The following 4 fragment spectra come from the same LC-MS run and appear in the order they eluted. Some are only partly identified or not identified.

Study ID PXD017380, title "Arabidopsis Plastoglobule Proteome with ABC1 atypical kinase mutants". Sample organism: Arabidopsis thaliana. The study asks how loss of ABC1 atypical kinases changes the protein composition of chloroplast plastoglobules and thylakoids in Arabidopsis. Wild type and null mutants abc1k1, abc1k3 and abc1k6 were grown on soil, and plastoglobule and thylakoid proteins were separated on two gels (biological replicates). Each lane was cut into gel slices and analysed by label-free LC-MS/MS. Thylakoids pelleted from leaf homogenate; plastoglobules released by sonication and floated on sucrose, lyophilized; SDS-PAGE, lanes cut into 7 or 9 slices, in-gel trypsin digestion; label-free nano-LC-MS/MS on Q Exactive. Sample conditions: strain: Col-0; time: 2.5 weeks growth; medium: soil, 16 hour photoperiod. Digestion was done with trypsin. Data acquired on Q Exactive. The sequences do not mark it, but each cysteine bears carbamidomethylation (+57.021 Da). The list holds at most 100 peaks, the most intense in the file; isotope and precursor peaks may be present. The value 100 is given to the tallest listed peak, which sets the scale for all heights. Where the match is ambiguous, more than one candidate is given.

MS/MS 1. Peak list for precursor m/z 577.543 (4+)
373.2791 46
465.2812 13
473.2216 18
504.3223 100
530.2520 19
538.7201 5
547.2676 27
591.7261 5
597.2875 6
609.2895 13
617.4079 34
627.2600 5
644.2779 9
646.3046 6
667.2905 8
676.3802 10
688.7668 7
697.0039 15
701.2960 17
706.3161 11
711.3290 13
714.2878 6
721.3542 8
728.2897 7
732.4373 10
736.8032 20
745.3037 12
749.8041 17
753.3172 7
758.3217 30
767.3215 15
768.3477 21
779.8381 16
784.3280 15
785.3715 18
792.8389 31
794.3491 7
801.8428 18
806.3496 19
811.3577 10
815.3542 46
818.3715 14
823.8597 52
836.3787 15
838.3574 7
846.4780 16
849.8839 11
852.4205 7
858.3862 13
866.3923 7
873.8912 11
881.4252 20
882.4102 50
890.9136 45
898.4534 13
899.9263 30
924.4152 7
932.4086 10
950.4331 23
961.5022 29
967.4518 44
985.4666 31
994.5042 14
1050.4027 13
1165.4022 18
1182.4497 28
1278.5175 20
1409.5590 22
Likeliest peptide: not identified

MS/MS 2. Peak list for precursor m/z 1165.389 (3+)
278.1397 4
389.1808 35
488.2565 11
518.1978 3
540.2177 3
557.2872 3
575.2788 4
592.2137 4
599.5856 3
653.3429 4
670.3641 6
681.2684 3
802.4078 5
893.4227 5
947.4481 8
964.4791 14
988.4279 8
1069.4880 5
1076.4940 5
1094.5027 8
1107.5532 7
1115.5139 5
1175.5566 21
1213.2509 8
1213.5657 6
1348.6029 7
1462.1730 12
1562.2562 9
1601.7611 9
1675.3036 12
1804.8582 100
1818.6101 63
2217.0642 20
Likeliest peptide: not identified

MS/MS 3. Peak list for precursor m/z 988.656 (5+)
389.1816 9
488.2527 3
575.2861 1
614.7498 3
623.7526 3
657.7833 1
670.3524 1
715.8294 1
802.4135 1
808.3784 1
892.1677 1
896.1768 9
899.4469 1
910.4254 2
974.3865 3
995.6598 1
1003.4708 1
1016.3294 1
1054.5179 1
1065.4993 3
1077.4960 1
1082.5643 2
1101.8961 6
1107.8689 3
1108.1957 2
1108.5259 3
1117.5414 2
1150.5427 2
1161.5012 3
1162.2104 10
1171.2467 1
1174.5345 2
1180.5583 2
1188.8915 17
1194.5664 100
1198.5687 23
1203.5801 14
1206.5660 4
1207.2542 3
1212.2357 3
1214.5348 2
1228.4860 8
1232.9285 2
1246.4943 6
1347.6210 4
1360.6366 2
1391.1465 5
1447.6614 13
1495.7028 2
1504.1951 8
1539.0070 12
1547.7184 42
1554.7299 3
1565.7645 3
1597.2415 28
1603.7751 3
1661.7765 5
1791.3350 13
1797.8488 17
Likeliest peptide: unassigned

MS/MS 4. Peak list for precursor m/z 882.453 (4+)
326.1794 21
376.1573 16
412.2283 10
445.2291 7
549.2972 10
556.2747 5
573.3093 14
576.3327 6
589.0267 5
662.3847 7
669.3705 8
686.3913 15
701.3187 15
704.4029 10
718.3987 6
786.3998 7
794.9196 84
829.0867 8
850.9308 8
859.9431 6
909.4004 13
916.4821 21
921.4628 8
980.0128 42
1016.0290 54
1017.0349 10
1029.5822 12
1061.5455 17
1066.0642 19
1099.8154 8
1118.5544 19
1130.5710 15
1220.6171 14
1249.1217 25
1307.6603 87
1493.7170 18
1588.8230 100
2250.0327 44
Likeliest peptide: no peptide assigned